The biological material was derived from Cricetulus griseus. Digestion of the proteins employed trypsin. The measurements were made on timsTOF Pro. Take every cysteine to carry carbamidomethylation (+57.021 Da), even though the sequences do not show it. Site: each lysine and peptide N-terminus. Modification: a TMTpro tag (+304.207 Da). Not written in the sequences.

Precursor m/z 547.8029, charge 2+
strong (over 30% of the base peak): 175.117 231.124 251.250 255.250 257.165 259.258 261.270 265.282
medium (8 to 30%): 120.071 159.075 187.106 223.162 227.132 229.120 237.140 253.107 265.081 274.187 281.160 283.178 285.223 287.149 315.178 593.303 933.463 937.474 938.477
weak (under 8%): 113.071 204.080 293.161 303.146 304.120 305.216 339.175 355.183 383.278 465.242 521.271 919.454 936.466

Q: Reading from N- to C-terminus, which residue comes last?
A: That is arginine (R).

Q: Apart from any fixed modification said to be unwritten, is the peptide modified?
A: Modifications to report: none.

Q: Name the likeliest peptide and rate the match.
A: CAGIDVR
Confidence: high, 95%

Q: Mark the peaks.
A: 175.117 is y1+ | 274.187 is y2+ | 465.242 is b1+ | 593.303 is b3+ | 257.165 is y2-NH3+ | 305.216 is intact tag